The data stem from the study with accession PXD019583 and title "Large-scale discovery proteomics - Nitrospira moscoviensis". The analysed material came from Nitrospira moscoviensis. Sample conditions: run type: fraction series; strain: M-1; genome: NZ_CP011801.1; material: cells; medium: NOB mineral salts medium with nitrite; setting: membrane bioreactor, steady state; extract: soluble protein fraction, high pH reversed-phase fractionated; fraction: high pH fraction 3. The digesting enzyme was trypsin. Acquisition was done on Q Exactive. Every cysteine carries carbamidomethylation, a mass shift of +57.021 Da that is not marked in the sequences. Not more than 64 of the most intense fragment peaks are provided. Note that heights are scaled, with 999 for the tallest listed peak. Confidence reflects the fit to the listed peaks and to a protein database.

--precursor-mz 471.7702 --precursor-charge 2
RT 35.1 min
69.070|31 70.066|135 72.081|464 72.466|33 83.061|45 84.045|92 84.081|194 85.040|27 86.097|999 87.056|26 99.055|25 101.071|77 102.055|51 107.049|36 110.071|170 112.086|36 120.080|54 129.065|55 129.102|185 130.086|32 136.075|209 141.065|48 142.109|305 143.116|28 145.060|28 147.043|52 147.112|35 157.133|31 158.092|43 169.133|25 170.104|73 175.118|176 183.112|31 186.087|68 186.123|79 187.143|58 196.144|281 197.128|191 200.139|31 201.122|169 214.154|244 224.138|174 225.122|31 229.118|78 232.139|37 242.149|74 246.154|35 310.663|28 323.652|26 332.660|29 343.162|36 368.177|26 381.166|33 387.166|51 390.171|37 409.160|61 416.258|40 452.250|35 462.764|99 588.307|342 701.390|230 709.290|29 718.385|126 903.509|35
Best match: QLIDGGLAR
Probability correct: 99%
Alternative assignments: none found
Modified residues: none; Elemental formula: C40H71N13O13; Calculated mass: 941.5294 Da; Precursor error: -3.8 ppm; Backbone bonds with an ion: 5 of 8; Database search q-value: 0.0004; Source protein: Aminopeptidase (NITMOv2_0271, A0A0K2G701); Residues: 594-602; Residues the ladder does not order: Q1-L2, D4-G5, G6-L7
Assigned peaks: immonium Q-NH3 (84.045) | immonium L/I (86.097) | a1 (101.071) | immonium R-NH3 (112.086) | y1-NH3 (158.092) | y1 (175.118) | a2 (214.154) | b2-H2O (224.138) | b2-NH3 (225.122) | b2 (242.149) | y2 (246.154) | y4 (416.258) | b4-H2O (452.250) | parent-H2O²⁺ (462.764) | y6 (588.307) | y7 (701.390)